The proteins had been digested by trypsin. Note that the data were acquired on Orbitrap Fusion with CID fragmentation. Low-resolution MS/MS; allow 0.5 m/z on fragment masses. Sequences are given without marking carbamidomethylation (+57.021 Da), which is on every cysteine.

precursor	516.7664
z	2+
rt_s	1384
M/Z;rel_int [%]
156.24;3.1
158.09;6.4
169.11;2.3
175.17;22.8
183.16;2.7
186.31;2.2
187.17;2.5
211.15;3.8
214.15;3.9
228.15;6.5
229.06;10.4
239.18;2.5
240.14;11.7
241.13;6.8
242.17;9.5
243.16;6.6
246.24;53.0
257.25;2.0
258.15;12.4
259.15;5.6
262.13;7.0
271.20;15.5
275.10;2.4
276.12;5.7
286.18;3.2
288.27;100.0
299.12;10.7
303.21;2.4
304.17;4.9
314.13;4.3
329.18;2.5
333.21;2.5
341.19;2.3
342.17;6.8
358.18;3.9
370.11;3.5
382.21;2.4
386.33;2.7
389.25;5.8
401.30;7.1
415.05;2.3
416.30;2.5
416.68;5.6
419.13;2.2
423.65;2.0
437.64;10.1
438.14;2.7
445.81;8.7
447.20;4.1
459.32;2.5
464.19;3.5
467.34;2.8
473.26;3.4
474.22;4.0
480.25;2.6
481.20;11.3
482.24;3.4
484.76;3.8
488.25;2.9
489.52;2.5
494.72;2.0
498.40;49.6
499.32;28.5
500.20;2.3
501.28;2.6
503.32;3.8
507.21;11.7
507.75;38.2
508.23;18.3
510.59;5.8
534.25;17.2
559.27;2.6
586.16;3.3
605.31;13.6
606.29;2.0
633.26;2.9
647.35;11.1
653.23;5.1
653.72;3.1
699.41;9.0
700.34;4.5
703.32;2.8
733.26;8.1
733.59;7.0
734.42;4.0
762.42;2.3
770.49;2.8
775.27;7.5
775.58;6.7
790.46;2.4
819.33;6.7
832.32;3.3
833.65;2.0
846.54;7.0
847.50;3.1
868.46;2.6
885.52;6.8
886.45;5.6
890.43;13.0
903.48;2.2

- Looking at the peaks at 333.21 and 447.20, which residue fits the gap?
  Measured gap 113.99 versus residue mass 114.04: a match to asparagine (N).

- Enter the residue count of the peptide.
  It has 10 residues.

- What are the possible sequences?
  * ASVQLSNADK, 0.99

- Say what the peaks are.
  y2 (262.13), y3 (333.21), y4 (447.20), y5 (534.25), y6 (647.35), b3 (258.15), b5 (499.32), b3-H2O (240.14), b9-H2O (868.46), a4 (358.18), b5-H2O or y9²⁺ (481.20), prec-H2O²⁺ (507.75), b5 M+1 (500.20)

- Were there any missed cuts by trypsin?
  Count: 0.

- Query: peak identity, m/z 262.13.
  The peak at m/z 262.13 is assigned to y2, which represents the last 2 residues (DK), charge 1+.

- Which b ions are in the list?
  b3 and b5.